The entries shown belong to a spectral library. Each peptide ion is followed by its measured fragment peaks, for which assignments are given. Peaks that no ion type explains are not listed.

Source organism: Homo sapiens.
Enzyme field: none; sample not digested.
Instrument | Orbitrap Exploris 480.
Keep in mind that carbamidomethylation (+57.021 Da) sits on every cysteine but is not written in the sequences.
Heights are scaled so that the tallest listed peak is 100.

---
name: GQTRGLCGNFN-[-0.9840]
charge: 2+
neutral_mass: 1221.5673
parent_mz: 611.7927
mz: [115.051, 120.081, 132.077, 133.043, 169.061, 186.088, 262.119, 279.146, 332.103, 443.237, 464.211, 472.723, 537.251, 537.747, 546.256, 602.792, 603.275, 745.378, 773.373, 830.398, 916.440, 927.412, 944.438, 1020.472, 1037.500, 1063.512, 1091.506]
intensity: [11, 93, 29, 13, 8, 16, 30, 16, 9, 10, 13, 15, 9, 14, 48, 9, 24, 8, 44, 21, 9, 10, 100, 11, 8, 26, 40]
ion: ["y1-NH3", "F immonium", "y1", "C(cam) immonium", "b2-NH3", "b2", "y2-NH3", "y2", "int(CGN)", "b4", "b9-NH3++", "b9++", "b10-H2O++", "b10-NH3++", "b10++", "prec-H2O++", "prec-NH3++", "a7", "b7", "b8", "a9", "b9-NH3", "b9", "y9-NH3", "y9", "a10", "b10"]
Assignment confidence: very high

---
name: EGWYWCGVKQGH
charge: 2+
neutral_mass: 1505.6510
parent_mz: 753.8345
mz: [102.055, 110.071, 136.076, 156.077, 159.092, 213.099, 322.155, 341.157, 350.150, 355.141, 373.151, 469.252, 486.224, 508.222, 518.202, 536.218, 567.763, 625.341, 660.803, 689.310, 694.302, 722.289, 744.827, 768.349, 785.374, 971.453, 1134.518, 1351.584]
intensity: [14, 25, 47, 52, 95, 26, 12, 16, 11, 23, 57, 43, 15, 11, 10, 16, 32, 48, 15, 15, 9, 10, 89, 16, 90, 100, 49, 13]
ion: ["a1", "H immonium", "Y immonium", "y1", "W immonium", "y2", "int(WY-CO)", "y3", "int(WY)", "b3-H2O", "b3", "y4", "y8++", "a4", "b4-H2O", "b4", "y9++", "y6", "y10++", "y11++", "a5", "b5", "prec-H2O++", "y7-NH3", "y7", "y8", "y9", "b11"]
Assignment confidence: very high